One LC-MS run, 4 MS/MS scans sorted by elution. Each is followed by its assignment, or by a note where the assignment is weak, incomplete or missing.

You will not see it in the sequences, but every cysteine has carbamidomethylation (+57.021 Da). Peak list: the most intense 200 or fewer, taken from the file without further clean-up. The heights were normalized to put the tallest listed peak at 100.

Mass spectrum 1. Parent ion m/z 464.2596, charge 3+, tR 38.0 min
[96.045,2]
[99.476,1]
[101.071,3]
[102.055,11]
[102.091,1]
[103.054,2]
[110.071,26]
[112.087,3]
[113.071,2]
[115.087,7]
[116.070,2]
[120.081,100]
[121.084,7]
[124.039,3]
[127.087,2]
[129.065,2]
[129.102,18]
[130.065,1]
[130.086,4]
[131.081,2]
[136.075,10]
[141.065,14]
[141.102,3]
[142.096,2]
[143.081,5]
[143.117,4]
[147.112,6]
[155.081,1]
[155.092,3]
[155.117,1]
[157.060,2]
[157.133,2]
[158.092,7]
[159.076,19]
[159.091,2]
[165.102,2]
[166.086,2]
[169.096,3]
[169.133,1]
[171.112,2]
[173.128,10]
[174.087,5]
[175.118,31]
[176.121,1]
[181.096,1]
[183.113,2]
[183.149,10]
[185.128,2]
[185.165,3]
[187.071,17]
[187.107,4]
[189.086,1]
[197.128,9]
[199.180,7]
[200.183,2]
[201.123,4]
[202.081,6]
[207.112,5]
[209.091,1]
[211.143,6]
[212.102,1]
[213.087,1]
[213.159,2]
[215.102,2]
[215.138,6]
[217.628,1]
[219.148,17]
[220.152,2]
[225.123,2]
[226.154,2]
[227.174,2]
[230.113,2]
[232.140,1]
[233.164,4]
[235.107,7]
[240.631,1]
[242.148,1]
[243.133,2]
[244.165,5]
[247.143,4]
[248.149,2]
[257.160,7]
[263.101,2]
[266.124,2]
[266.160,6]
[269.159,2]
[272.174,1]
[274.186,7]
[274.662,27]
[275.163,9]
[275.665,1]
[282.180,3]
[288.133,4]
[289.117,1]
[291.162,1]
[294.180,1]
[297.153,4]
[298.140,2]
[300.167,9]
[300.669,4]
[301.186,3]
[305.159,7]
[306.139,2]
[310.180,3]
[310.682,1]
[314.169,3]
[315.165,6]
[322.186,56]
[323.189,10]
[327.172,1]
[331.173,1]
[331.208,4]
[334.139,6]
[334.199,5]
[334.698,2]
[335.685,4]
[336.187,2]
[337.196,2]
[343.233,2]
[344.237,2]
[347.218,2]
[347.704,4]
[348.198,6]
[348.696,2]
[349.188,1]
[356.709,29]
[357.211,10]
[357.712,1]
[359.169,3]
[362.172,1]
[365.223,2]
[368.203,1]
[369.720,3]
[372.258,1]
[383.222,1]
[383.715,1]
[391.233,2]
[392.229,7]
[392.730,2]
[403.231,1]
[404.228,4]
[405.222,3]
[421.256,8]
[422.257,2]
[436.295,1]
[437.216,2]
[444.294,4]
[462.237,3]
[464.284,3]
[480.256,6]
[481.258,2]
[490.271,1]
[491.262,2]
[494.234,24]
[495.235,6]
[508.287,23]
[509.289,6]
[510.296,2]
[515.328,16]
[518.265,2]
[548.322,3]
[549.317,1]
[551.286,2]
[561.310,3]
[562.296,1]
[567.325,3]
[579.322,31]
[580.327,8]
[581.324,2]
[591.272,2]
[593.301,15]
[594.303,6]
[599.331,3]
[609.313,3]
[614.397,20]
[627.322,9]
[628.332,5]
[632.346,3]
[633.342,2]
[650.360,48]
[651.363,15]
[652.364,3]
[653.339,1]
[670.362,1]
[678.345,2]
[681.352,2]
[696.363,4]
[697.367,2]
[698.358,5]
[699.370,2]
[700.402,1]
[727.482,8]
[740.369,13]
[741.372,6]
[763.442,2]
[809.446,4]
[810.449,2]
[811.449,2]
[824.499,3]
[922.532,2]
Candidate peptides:
1) HKVDFIAASFVR as its M+1 isotope | 99%
Modifications: none
Molecular formula: C65H100N18O16
Measured neutral mass: 1389.757 Da (M+1 peak)
Residues the ladder does not order: H1-K2, V3-D4
Assignments: 110.071 is imm. H; 112.087 is imm. R-NH3; 120.081 is imm. F; 121.084 is imm. F 13C; 158.092 is y1-NH3; 175.118 is y1; 176.121 is y1 13C; 212.102 is internal-AAS-H2O; 230.113 is internal-AAS; 240.631 is b4++; 257.160 is y2-NH3; 266.160 is b2; 274.186 is y2; 305.159 is b5-H2O++; 314.169 is b5++; 347.218 is b3-H2O; 348.198 is b3-NH3; 362.172 is internal-VDF; 403.231 is internal-FIAA; 404.228 is y3-NH3; 421.256 is y3; 422.257 is y3 13C; 480.256 is b4; 481.258 is b4 13C; 490.271 is y4-H2O; 491.262 is y4-NH3; 508.287 is y4; 509.289 is y4 13C; 510.296 is y4 13C2; 561.310 is y5-H2O; 562.296 is y5-NH3; 579.322 is y5; 580.327 is y5 13C; 599.331 is a5; 609.313 is b5-H2O; 627.322 is b5; 632.346 is y6-H2O; 650.360 is y6; 651.363 is y6 13C; 652.364 is y6 13C2; 763.442 is y7

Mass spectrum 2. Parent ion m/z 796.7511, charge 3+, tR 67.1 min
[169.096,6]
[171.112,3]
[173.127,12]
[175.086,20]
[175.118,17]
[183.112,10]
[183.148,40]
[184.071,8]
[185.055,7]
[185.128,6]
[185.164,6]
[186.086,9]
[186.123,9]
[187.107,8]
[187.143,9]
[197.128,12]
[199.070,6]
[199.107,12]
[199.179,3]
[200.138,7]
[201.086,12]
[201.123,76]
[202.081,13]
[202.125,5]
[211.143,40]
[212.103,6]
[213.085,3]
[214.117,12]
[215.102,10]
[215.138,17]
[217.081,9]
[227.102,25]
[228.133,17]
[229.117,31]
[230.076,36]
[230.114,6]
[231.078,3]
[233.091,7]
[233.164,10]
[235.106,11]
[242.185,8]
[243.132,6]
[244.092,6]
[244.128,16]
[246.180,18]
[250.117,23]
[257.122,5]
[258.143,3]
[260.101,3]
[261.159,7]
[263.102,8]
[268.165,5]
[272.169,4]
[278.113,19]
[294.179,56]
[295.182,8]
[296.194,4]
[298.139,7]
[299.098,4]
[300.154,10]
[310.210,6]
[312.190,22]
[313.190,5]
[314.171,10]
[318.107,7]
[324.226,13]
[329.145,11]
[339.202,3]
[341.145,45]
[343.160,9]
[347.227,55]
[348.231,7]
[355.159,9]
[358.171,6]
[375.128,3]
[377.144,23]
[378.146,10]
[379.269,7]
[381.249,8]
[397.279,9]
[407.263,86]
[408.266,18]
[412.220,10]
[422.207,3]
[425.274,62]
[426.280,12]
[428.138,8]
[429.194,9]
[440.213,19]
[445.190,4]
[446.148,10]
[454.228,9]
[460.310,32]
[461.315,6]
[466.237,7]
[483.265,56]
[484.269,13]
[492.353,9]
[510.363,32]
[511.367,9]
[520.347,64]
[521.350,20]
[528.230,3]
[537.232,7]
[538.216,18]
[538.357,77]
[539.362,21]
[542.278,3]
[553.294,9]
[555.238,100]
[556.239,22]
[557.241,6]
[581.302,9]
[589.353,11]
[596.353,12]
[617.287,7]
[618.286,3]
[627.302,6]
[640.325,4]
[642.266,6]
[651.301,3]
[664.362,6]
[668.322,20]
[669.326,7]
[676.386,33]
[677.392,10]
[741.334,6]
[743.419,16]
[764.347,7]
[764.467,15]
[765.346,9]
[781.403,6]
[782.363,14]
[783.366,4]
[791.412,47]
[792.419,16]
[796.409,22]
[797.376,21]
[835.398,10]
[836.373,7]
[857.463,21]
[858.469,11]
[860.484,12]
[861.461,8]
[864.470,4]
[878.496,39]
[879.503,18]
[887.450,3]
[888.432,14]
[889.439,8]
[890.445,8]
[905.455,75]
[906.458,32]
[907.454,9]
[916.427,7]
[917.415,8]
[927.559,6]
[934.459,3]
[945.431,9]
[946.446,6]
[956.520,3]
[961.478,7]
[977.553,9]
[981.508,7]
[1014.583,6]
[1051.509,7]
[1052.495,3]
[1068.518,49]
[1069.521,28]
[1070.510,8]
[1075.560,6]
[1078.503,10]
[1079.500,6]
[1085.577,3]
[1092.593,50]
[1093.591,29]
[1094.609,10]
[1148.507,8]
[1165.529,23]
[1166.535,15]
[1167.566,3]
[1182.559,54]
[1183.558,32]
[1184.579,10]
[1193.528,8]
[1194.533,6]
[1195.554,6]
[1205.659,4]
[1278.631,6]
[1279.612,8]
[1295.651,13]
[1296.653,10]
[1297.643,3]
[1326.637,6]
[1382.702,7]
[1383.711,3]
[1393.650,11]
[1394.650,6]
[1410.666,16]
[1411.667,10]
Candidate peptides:
1) LPITIPENVDINYNDSEITVK as its M+1 isotope | 99%
Modifications: none
Molecular formula: C106H171N25O37
Measured neutral mass: 2387.231 Da (M+1 peak)
Residues the ladder does not order: L1-P2, P6-N8, V20-K21
Assignments: 173.127 is internal-TV-CO; 183.112 is internal-TV-H2O; 183.148 is a2; 186.123 is internal-NV-CO; 187.107 is internal-VD-CO; 187.143 is internal-IT-CO; 197.128 is internal-IT-H2O; 199.070 is internal-SE-H2O; 199.107 is internal-PE-CO; 200.138 is internal-IN-CO; 201.123 is internal-TV; 202.081 is internal-ND-CO; 202.125 is internal-TV 13C; 211.143 is b2; 214.117 is internal-NV; 215.102 is internal-VD; 215.138 is internal-IT; 217.081 is internal-SE; 227.102 is internal-PE; 228.133 is internal-IN; 229.117 is internal-DI; 230.076 is internal-ND; 231.078 is internal-ND 13C; 243.132 is internal-EI; 244.092 is internal-EN; 246.180 is y2; 250.117 is internal-NY-CO; 278.113 is internal-NY; 294.179 is internal-PIT-H2O; 295.182 is internal-PIT-H2O 13C; 312.190 is internal-PIT; 324.226 is b3; 329.145 is internal-NVD; 341.145 is internal-PEN; 343.160 is internal-ENV; 347.227 is y3; 348.231 is y3 13C; 397.279 is a4; 407.263 is b4-H2O; 408.266 is b4-H2O 13C; 425.274 is b4; 426.280 is b4 13C; 440.213 is internal-PENV; 445.190 is internal-DSEI; 446.148 is internal-NDSE; 454.228 is internal-IPEN; 460.310 is y4; 461.315 is y4 13C; 510.363 is a5; 511.367 is a5 13C; 520.347 is b5-H2O; 521.350 is b5-H2O 13C; 538.357 is b5; 539.362 is b5 13C; 555.238 is internal-PENVD; 556.239 is internal-PENVD 13C; 557.241 is internal-PENVD 13C2; 589.353 is y5; 668.322 is internal-PENVDI; 669.326 is internal-PENVDI 13C; 676.386 is y6; 677.392 is y6 13C; 791.412 is y7; 792.419 is y7 13C; 796.409 is prec+++; 860.484 is b8-H2O; 861.461 is b8-NH3; 878.496 is b8; 879.503 is b8 13C; 887.450 is y8-H2O; 888.432 is y8-NH3; 889.439 is y8-NH3 13C; 890.445 is y8-NH3 13C2; 905.455 is y8; 906.458 is y8 13C; 907.454 is y8 13C2; 916.427 is y16-H2O++; 977.553 is b9; 1068.518 is y9; 1069.521 is y9 13C; 1075.560 is b10-NH3; 1092.593 is b10; 1093.591 is b10 13C; 1165.529 is y10-NH3; 1166.535 is y10-NH3 13C; 1182.559 is y10; 1183.558 is y10 13C; 1295.651 is y11; 1296.653 is y11 13C; 1393.650 is y12-NH3; 1394.650 is y12-NH3 13C; 1410.666 is y12; 1411.667 is y12 13C

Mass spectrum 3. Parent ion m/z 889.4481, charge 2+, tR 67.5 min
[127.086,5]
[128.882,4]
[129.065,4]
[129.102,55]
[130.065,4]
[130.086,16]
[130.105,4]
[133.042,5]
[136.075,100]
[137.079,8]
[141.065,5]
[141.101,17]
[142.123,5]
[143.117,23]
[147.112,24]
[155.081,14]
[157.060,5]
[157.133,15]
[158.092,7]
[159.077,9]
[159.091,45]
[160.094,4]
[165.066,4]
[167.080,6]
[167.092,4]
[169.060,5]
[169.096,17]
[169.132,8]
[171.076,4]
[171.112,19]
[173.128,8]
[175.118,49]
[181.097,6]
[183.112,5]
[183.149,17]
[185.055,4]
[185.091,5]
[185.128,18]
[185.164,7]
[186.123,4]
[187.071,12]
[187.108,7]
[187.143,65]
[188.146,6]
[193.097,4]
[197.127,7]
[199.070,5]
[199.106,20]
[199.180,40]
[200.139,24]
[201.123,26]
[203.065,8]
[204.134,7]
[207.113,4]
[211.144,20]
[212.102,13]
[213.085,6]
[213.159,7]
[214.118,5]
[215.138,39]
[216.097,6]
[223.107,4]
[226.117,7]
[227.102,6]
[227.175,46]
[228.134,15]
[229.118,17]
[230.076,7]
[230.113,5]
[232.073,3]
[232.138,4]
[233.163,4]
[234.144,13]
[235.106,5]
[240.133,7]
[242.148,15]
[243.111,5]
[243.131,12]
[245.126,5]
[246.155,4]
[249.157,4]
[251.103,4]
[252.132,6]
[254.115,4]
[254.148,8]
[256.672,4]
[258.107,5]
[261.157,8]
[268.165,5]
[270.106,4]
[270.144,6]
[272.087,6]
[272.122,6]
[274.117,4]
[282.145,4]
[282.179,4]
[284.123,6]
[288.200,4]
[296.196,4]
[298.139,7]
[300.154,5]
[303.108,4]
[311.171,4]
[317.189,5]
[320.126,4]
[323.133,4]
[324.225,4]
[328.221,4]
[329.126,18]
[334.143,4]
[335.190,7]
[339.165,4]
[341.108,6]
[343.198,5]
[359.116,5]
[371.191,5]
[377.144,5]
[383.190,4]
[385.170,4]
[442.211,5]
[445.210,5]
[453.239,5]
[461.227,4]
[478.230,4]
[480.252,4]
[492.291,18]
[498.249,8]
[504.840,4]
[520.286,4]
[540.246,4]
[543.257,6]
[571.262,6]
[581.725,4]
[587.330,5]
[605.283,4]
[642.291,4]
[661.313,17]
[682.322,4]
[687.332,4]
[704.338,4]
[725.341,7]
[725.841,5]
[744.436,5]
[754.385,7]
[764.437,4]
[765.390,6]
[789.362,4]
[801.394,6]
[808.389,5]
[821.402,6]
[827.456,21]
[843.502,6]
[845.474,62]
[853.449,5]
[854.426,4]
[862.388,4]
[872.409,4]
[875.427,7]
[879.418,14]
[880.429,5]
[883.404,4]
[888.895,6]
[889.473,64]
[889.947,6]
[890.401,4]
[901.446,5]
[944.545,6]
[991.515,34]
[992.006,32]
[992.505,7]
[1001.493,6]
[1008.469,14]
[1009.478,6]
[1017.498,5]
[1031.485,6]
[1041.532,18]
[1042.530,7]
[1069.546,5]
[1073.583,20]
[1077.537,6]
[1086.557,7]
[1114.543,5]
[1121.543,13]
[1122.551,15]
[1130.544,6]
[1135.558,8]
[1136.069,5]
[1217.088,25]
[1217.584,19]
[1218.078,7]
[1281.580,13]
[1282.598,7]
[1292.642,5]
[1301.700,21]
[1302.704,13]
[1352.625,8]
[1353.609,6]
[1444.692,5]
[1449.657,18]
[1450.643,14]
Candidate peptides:
1) ILTPACLEAFYYTSK as its M+1 isotope | 99%
Modifications: only the fixed ones
Molecular formula: C83H125N17O24S
Measured neutral mass: 1776.882 Da (M+1 peak)
Residues the ladder does not order: none
Assignments: 129.102 is y1-H2O; 130.086 is y1-NH3; 130.105 is y1-H2O 13C; 133.042 is imm. C(cam); 136.075 is imm. Y; 137.079 is imm. Y 13C; 147.112 is y1; 199.180 is a2; 227.175 is b2; 234.144 is y2; 252.132 is internal-TPA-H2O; 270.144 is internal-TPA; 328.221 is b3; 329.126 is internal-PAC; 335.190 is y3; 442.211 is internal-PACL; 480.252 is y4-H2O; 498.249 is y4; 642.291 is internal-PACLEA; 661.313 is y5; 725.341 is y12++; 725.841 is y12++ 13C; 808.389 is y6; 862.388 is y7-NH3; 879.418 is y7; 880.429 is y7 13C; 1008.469 is y8; 1009.478 is y8 13C; 1121.543 is y9; 1122.551 is y9 13C; 1281.580 is y10; 1352.625 is y11; 1449.657 is y12

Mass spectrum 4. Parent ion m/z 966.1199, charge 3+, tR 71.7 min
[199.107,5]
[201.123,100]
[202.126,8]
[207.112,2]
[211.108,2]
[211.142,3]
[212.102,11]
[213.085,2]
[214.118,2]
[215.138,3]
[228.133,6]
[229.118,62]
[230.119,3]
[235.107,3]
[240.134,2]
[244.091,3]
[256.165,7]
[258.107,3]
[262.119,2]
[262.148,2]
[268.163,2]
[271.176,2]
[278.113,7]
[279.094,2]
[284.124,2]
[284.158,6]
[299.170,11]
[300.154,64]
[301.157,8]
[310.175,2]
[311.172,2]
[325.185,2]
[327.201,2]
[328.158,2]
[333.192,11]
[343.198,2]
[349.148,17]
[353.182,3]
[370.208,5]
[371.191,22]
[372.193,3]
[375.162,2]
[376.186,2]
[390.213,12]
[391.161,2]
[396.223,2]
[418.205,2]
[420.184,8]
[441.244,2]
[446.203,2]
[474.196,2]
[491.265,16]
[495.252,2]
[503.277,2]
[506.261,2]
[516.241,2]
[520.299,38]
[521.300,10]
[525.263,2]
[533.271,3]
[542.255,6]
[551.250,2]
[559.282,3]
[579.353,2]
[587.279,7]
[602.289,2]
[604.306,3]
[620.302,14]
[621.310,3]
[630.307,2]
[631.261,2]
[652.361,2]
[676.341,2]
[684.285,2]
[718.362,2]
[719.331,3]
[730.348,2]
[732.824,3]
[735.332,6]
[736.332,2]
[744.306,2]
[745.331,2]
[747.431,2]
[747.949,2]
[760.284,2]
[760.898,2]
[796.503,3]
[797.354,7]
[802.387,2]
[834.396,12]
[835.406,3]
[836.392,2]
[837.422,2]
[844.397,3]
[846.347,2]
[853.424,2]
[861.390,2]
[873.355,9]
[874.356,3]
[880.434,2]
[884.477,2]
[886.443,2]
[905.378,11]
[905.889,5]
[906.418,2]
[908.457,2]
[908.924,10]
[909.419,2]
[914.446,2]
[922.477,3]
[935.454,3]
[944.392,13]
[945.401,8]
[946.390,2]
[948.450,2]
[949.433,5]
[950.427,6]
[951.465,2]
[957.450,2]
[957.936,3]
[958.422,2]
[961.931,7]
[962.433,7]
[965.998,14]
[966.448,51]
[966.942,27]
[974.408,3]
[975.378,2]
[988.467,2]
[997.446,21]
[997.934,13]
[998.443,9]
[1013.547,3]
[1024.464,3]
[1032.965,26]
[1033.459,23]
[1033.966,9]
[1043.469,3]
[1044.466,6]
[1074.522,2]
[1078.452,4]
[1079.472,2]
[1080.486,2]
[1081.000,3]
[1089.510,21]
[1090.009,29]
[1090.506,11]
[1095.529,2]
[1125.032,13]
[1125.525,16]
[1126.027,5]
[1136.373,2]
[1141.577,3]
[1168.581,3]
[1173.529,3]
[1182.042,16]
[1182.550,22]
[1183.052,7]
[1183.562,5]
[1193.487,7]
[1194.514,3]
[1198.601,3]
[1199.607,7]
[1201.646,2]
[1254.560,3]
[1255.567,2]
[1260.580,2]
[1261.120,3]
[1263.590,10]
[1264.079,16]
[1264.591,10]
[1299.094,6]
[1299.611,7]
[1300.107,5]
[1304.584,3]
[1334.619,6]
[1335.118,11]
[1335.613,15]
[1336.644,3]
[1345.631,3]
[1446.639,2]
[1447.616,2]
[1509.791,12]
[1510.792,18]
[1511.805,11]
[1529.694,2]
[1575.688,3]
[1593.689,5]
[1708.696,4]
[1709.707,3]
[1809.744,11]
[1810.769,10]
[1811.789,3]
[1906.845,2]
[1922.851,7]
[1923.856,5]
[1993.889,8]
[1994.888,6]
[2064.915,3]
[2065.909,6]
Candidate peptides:
1) DIAAYNALAALTDEEK(me)DEDVDETGWK | 60%
2) DIAAYNALAALTDEE(me)KDEDVDETGWK | 25%
3) another sequence or form | 15%
Measured neutral mass: 2895.338 Da
Assignments (first sequence): 201.123 is a2; 202.126 is a2 13C; 207.112 is internal-AY-CO; 211.108 is b2-H2O; 215.138 is internal-LT; 229.118 is b2; 230.119 is b2 13C; 235.107 is internal-AY; 256.165 is internal-IAA; 278.113 is internal-YN; 299.170 is internal-NAL; 300.154 is b3; 301.157 is b3 13C; 327.201 is internal-ALAA; 333.192 is y2; 343.198 is a4; 349.148 is internal-AYN; 353.182 is b4-H2O; 370.208 is internal-NALA; 371.191 is b4; 372.193 is b4 13C; 390.213 is y3; 420.184 is internal-AAYN; 474.196 is internal-ETGW; 491.265 is y4; 516.241 is b5-H2O; 602.289 is y5-H2O; 620.302 is y5; 621.310 is y5 13C; 631.261 is b6-NH3; 719.331 is b7; 732.824 is y12++; 735.332 is y6; 736.332 is y6 13C; 797.354 is y13++; 834.396 is y7; 835.406 is y7 13C; 846.347 is y14-NH3++; 886.443 is b9-NH3; 905.378 is y15++; 949.433 is y8; 957.450 is b10-NH3; 961.931 is y16++; 962.433 is y16++ 13C; 997.446 is y17++; 1024.464 is y18-NH3++; 1032.965 is y18++; 1033.459 is y18++ 13C; 1033.966 is y18++ 13C2; 1078.452 is y9; 1080.486 is y19-H2O++; 1081.000 is y19-NH3++; 1089.510 is y19++; 1090.009 is y19++ 13C; 1090.506 is y19++ 13C2; 1125.032 is y20++; 1125.525 is y20++ 13C; 1126.027 is y20++ 13C2; 1173.529 is y21-NH3++; 1182.042 is y21++; 1182.550 is y21++ 13C; 1183.052 is y21++ 13C2; 1183.562 is y21++ 13C3; 1193.487 is y10; 1194.514 is b22-H2O++; 1254.560 is y22-H2O++; 1263.590 is y22++; 1299.094 is y23++; 1334.619 is y24++; 1335.118 is y24++ 13C; 1335.613 is y24++ 13C2; 1446.639 is y12-H2O; 1447.616 is y12-NH3; 1575.688 is y13-H2O; 1593.689 is y13; 1708.696 is y14; 1709.707 is y14 13C; 1809.744 is y15; 1922.851 is y16; 1923.856 is y16 13C; 1993.889 is y17; 1994.888 is y17 13C; 2064.915 is y18; 2065.909 is y18 13C

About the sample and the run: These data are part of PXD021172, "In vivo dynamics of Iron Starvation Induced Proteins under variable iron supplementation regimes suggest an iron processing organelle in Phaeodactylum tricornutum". The sample was obtained from Phaeodactylum tricornutum. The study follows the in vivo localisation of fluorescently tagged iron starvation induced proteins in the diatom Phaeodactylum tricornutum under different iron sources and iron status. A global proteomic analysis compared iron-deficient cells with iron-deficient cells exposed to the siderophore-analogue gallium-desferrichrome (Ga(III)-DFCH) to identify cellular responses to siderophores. Recorded for this sample: material: cells. Peptides were produced with trypsin as the protease. MS instrument: Q Exactive Plus.